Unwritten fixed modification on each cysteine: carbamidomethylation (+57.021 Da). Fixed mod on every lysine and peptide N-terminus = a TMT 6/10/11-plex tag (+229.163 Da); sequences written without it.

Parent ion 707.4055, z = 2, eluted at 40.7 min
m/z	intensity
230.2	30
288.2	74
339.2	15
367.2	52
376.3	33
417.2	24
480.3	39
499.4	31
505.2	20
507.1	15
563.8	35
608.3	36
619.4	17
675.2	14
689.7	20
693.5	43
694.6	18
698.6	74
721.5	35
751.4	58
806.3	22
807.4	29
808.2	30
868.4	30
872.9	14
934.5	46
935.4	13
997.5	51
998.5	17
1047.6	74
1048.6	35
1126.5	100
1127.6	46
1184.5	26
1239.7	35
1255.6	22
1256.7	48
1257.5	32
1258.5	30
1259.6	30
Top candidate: HLQLFEELR
Assignment confidence: confident, 99%
PTMs: only the fixed ones; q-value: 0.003; Protein: Pyruvate kinase PKM (PKM, P14618); Measured neutral mass: 1412.796 Da
Peak annotations: y2 = 288.2, a1 = 339.2, b1 = 367.2, y3 = 417.2, b2 = 480.3, b6(2+) = 499.4, b7(2+) = 563.8, b3 = 608.3, y5-18 = 675.2, y5 = 693.5, y5+i = 694.6, parent-18(2+) = 698.6, b4 = 721.5, y6 = 806.3, b5 = 868.4, y7 = 934.5, y7+i = 935.4, b6 = 997.5, b6+i = 998.5, y8 = 1047.6, y8+i = 1048.6, b7 = 1126.5, b7+i = 1127.6, b8 = 1239.7

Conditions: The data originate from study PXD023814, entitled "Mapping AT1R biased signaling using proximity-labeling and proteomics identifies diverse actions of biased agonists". The sample derives from Homo sapiens. The study maps proteins near the angiotensin II type 1 receptor (AT1R) after stimulation with six ligands of different bias (full agonist, partial agonist, G protein-biased and beta-arrestin-biased agonists) at 90 s, 10 min and 60 min, using APEX peroxidase proximity labeling in receptor-overexpressing cells. Biotinylated proteins were enriched and quantified by multiplexed TMT proteomics, with four independent experiments per time point. The sample: material: cells (streptavidin-enriched proximity-labeled proteins); genotype: doxycycline-inducible AT1R-APEX overexpression; extract: biotin-streptavidin enrichment; method: TMT multiplexed labeling, Orbitrap. Digestion of the proteins employed trypsin. Dissociation method: CID. Expect fragment mass errors of up to 0.5 m/z.